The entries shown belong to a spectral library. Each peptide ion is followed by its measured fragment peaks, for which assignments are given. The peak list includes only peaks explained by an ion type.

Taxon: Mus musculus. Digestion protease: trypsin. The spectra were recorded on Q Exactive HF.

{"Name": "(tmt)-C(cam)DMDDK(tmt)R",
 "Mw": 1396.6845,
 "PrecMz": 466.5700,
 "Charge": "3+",
 "m_z": [104.054, 112.088, 158.093, 175.119, 230.171, 266.693, 324.206, 362.206, 390.201, 447.240, 505.229, 636.270, 751.294, 866.323],
 "y": [8, 12, 15, 53, 97, 100, 21, 9, 13, 12, 58, 6, 19, 23],
 "assignment": ["immonium M", "immonium R-NH3", "y1-NH3+", "y1+", "intact tag", "y2++", "y3++", "a1+", "b1+", "y5++", "b2+", "b3+", "b4+", "b5+"]}
Conf.: 99%

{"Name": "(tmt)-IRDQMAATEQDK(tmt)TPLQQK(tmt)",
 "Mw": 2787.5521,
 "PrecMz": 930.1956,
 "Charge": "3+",
 "m_z": [230.171, 315.259, 343.254, 376.276, 459.314, 487.308, 499.356, 504.335, 597.357, 614.383, 615.373, 632.394, 650.923, 725.416, 744.872, 745.481, 842.531, 856.459, 923.500, 924.516, 943.587, 965.018, 974.023, 1217.660, 1245.651, 1373.699, 1471.713, 1488.734],
 "y": [100, 4, 5, 28, 3, 4, 5, 16, 10, 15, 7, 15, 22, 3, 4, 5, 40, 3, 7, 10, 7, 3, 4, 4, 6, 3, 4, 24],
 "assignment": ["intact tag", "a1+", "b1+", "y1+", "internal K(tmt)T", "y2-NH3+", "b2+", "y2+", "b3-NH3+", "b3+", "y3-NH3+", "y3+", "y7++", "b4-NH3+", "b11++", "y4+", "y5+", "b5-NH3+", "b12++", "precursor-NH3+++", "y6+", "b13-H2O++", "b13++", "a9+", "b9+", "b10+", "b11-NH3+", "b11+"]}
Conf.: 99%

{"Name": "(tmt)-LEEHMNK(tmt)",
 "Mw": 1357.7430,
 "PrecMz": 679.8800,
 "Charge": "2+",
 "m_z": [102.056, 110.072, 230.171, 315.260, 343.255, 376.276, 396.153, 444.305, 472.298, 473.294, 490.320, 573.347, 601.341, 621.361, 710.406, 738.400, 758.420, 869.439, 887.465, 983.486, 1016.507],
 "y": [4, 15, 100, 11, 13, 29, 4, 7, 17, 16, 15, 9, 25, 18, 10, 17, 11, 7, 4, 4, 4],
 "assignment": ["immonium E", "immonium H", "intact tag", "a1+", "b1+", "y1+", "internal EEH", "a2+", "b2+", "y2-NH3+", "y2+", "a3+", "b3+", "y3+", "a4+", "b4+", "y4+", "b5+", "y5+", "b6+", "y6+"]}
Conf.: 99%

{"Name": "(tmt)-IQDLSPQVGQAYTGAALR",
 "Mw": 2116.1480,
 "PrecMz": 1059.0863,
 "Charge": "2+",
 "m_z": [101.072, 112.088, 136.076, 158.093, 175.119, 186.088, 200.103, 212.104, 226.119, 230.115, 230.171, 257.125, 271.177, 288.204, 315.260, 325.188, 343.255, 443.319, 471.314, 487.302, 510.267, 586.342, 699.426, 751.412, 758.463, 768.447, 786.458, 822.449, 1007.530, 1011.569, 1106.601, 1110.636, 1314.687, 1331.711, 1418.744, 1531.829],
 "y": [4, 4, 7, 5, 27, 2, 2, 2, 10, 3, 100, 3, 2, 3, 25, 4, 26, 2, 10, 4, 3, 53, 13, 3, 5, 3, 18, 3, 7, 6, 3, 2, 2, 13, 6, 8],
 "assignment": ["immonium Q", "immonium R-NH3", "immonium Y", "y1-NH3+", "y1+", "internal GQ", "internal QA", "internal TGA-H2O", "internal PQ", "internal TGA", "intact tag", "internal GQA", "y2-NH3+", "y2+", "a1+", "internal PQV", "b1+", "a2+", "b2+", "y5+", "internal PQVGQ", "b3+", "b4+", "y7+", "a5+", "b5-H2O+", "b5+", "y8+", "y10+", "b7+", "y11+", "b8+", "y13-NH3+", "y13+", "y14+", "y15+"]}
Conf.: 99%

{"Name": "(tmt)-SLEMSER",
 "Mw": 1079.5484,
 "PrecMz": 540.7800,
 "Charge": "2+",
 "m_z": [102.056, 104.053, 112.088, 158.093, 175.119, 189.087, 217.082, 230.171, 243.134, 287.135, 289.208, 304.162, 317.203, 374.168, 391.194, 402.293, 430.287, 505.209, 522.235, 531.336, 559.330, 633.266, 651.277, 662.377, 690.372, 749.410, 759.392, 764.363, 777.402],
 "y": [17, 19, 18, 29, 100, 9, 14, 74, 15, 8, 12, 7, 34, 12, 6, 13, 35, 9, 28, 19, 95, 3, 10, 8, 27, 10, 12, 8, 12],
 "assignment": ["immonium E", "immonium M", "immonium R-NH3", "y1-NH3+", "y1+", "internal SE-CO", "internal SE", "intact tag", "internal LE", "y2-NH3+", "a1+", "y2+", "b1+", "y3-NH3+", "y3+", "a2+", "b2+", "y4-NH3+", "y4+", "a3+", "b3+", "y5-H2O+", "y5+", "a4+", "b4+", "a5+", "b5-H2O+", "y6+", "b5+"]}
Conf.: 90%